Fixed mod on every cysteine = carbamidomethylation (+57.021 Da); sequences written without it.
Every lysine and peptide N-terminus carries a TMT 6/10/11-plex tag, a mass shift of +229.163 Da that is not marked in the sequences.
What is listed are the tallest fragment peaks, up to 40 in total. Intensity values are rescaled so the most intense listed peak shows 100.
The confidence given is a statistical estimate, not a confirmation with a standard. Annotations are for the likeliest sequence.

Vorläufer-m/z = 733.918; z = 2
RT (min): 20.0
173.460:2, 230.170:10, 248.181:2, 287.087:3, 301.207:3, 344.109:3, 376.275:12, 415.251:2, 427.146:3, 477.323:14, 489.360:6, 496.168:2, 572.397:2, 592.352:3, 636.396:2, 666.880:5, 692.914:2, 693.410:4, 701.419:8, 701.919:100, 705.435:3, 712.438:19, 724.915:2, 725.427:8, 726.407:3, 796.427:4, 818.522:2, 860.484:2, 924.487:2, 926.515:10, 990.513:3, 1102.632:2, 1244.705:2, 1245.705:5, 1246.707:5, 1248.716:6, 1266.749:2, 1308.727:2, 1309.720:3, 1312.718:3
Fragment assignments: 376.28 y1, 477.32 y2, 592.35 y3, 705.44 y4, 818.52 y5, 301.21 b1, 415.25 b2, 990.51 b7, 1102.63 y8-CH4SO, 926.52 b7-CH4SO, 701.92 p-CH4SO 2+, 724.92 p-H2O 2+, 230.17 cleaved tag
Sequence: ANSM[Oxidation]LLDTK
Reliability: 0.99
Explained intensity: 60%
Cleavages seen: 7 of 8
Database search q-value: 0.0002
Order taken from the database: S3-M4

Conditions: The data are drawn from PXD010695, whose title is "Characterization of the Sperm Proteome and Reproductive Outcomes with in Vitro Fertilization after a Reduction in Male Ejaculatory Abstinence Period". Taxonomy: Homo sapiens. Sample details: material: sperm from semen; clinical group: normal. Peptides were produced with trypsin as the protease. Instrument and fragmentation method: Orbitrap Fusion, HCD.